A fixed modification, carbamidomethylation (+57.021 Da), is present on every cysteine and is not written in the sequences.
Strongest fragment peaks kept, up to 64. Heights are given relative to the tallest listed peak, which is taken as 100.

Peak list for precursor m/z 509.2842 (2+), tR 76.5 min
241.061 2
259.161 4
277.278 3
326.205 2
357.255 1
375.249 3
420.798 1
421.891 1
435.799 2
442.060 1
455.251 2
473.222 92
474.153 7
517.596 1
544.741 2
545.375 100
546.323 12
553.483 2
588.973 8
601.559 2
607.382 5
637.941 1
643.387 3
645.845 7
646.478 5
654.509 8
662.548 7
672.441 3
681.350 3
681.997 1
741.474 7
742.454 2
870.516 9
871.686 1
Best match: KFVGIPVEE
Match confidence: confident
Monoisotopic mass: 1016.5542 Da; Backbone bonds with an ion: 4 of 8; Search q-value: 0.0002; Observed mass: 1016.554 Da
What each peak is: b3 = 375.249; y4 = 473.222; b7 = 741.474; b8 = 870.516

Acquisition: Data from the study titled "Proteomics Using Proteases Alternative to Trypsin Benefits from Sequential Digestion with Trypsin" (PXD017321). Material from Schizosaccharomyces pombe OY26 was analysed. Experimental condition: strain: oy26; material: whole cell lysate; extract: in-gel digest with GluC. Digestion: Glu-C. Run on LTQ Orbitrap Elite, fragmented with CID.